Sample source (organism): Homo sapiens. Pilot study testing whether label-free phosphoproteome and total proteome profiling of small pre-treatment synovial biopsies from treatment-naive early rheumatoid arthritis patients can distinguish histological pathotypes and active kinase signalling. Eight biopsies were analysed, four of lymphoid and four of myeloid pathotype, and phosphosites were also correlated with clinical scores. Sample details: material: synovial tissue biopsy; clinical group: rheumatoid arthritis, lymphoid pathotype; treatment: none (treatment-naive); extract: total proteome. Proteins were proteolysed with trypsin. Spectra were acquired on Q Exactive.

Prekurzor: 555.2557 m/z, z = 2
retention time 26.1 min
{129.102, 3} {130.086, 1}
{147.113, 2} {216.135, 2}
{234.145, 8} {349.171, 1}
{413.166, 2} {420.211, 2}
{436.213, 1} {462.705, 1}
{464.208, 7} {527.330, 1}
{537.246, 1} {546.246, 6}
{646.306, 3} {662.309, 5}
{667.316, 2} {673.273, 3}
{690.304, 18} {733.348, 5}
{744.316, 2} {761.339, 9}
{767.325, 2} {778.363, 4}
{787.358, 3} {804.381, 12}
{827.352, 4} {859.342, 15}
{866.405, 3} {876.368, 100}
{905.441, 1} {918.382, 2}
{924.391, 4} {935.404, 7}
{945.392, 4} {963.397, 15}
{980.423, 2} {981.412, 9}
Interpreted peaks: 147.113 = y1 +K, 234.145 = y2 +S, 349.171 = y3 +D, 420.211 = y4 +A, 646.306 = y6 +PE, 464.208 = b3 +RFC(+57.02), 690.304 = b5 +PE, 761.339 = b6 +A, 876.368 = b7 +D, 963.397 = b8 +S, 129.102 = y1-H2O, 130.086 = y1-NH3, 216.135 = y2-H2O, 673.273 = b5-NH3, 744.316 = b6-NH3, 859.342 = b7-NH3, 945.392 = b8-H2O, 436.213 = a3, 662.309 = a5, 733.348 = a6, 935.404 = a8, 546.246 = prec-H2O²⁺, 413.166 = PEAD internal
Best match: RFC(+57.02)PEADSK
Assignment confidence: firm, 99%
PTMs: carbamidomethylation on C3; Theoretical neutral mass: 1108.4971 Da; Precursor error: -0.3 ppm; Intensity explained: 81%; Protein's organism: Homo sapiens